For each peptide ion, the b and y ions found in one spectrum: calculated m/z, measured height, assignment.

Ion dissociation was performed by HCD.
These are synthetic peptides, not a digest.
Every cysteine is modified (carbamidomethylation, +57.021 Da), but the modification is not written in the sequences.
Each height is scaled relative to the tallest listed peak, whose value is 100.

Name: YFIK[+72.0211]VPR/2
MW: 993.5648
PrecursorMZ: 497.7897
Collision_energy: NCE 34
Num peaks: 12
175.119 13 y1
272.172 19 y2
286.182 1 y4^2+
311.139 20 b2
342.724 9 y5^2+
371.240 20 y3
416.258 1 y6^2+
424.223 1 b3
571.356 71 y4
624.339 1 b4
684.440 100 y5
831.509 29 y6

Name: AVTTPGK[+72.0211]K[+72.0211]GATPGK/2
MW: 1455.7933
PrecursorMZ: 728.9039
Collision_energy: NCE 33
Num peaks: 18
147.113 14 y1
171.113 28 b2
204.134 6 y2
272.160 13 b3
301.187 59 y3
373.208 1 b4
402.235 11 y4
473.272 2 y5
530.293 14 y6
542.803 78 y10^2+
593.327 10 y11^2+
730.409 11 y7
927.515 1 b8
930.525 4 y8
987.547 13 y9
1084.600 100 y10
1185.647 13 y11
1286.695 11 y12

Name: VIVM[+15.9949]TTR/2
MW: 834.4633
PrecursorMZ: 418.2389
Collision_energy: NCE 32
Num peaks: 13
175.119 8 y1
213.160 44 b2
262.628 2 y4^2+
276.167 5 y2
312.163 24 y5^2+
312.228 4 b3
368.705 5 y6^2+
377.214 19 y3
459.264 1 b4
524.250 34 y4
560.311 15 b5
623.318 100 y5
736.402 17 y6

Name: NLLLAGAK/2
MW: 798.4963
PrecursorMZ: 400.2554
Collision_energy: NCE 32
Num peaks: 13
147.113 12 y1
218.150 7 y2
228.134 26 b2
230.150 1 y5^2+
275.171 18 y3
286.692 2 y6^2+
341.218 9 b3
343.234 1 y7^2+
346.208 32 y4
454.302 1 b4
459.293 51 y5
572.377 100 y6
582.361 1 b6